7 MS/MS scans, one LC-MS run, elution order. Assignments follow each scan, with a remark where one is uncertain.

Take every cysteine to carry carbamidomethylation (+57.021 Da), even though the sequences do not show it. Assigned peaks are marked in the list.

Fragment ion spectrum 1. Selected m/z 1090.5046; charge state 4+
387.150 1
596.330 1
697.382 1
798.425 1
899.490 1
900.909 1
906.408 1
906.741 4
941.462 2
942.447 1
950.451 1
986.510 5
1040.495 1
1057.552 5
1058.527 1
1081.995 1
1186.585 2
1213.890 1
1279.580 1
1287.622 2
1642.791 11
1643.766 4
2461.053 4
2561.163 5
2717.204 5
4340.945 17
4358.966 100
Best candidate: unknown
Neutral mass: 4357.989 Da

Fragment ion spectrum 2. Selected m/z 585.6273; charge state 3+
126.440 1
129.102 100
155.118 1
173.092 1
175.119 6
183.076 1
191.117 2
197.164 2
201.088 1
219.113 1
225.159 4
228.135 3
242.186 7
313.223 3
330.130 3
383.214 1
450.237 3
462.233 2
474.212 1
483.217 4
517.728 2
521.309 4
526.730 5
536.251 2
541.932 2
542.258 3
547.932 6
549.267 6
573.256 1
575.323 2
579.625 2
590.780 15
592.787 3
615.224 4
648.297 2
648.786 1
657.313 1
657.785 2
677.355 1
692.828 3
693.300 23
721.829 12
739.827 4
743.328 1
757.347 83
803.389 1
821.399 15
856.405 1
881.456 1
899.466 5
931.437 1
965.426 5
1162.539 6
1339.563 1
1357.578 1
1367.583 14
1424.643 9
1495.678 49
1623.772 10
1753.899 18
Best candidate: no confident match
Neutral mass: 1753.860 Da

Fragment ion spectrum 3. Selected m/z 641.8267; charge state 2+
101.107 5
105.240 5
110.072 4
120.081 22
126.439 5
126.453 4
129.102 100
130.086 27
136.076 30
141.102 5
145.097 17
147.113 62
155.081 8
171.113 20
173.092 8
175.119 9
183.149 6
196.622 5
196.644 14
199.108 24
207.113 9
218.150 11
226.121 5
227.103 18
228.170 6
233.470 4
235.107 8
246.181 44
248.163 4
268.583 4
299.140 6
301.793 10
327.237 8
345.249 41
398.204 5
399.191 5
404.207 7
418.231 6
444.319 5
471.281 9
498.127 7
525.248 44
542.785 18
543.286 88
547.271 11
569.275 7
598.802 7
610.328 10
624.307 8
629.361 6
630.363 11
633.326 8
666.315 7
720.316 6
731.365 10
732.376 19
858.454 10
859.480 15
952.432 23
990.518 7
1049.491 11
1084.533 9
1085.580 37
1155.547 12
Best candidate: none found
Neutral mass: 1281.639 Da

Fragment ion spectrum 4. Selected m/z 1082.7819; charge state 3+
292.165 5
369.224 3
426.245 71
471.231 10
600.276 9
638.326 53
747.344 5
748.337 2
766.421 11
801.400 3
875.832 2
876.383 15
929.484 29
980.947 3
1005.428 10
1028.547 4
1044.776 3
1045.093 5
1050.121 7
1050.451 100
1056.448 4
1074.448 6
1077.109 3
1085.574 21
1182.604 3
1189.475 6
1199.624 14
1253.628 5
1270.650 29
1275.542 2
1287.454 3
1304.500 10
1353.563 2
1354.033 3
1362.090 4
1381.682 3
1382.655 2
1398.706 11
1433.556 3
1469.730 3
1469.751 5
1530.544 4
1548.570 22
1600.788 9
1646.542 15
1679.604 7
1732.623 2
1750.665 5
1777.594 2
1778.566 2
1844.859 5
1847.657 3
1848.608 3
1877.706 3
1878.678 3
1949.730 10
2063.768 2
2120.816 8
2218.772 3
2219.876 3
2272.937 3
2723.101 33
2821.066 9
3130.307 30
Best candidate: no confident match
Neutral mass: 3245.324 Da

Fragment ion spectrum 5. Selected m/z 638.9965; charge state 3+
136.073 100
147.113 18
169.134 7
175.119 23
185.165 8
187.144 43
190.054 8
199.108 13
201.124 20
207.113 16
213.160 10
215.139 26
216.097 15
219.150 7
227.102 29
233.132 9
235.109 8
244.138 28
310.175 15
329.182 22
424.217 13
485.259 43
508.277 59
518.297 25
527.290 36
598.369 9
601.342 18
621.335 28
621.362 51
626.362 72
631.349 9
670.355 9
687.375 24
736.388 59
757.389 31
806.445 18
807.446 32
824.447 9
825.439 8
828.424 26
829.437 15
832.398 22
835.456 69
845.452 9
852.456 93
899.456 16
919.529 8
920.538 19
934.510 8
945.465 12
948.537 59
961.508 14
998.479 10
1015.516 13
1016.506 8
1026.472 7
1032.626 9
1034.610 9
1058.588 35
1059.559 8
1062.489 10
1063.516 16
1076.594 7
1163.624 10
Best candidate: none found
Neutral mass: 1913.968 Da

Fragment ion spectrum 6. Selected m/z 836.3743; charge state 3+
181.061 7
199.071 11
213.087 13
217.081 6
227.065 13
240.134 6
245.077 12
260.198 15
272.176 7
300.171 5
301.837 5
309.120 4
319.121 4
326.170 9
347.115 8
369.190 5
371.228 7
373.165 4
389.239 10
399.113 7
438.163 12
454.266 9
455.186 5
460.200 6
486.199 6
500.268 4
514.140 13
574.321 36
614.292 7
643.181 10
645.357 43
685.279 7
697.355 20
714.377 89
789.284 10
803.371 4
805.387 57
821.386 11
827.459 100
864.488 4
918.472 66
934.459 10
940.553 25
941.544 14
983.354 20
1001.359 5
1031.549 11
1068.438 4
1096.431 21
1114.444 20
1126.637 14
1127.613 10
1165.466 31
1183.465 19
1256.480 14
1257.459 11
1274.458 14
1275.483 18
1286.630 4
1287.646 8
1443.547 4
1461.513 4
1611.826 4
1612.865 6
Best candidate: unidentified
Neutral mass: 2506.101 Da

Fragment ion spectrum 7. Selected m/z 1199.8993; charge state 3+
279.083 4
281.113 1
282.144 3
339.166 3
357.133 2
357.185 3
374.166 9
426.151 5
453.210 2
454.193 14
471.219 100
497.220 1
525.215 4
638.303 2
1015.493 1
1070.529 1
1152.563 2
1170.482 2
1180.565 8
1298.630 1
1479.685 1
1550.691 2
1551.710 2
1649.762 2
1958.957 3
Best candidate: unknown
Neutral mass: 3596.676 Da

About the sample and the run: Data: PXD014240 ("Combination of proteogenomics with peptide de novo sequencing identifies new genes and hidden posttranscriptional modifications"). Material from Sordaria macrospora was analysed. Cleavage enzyme: trypsin.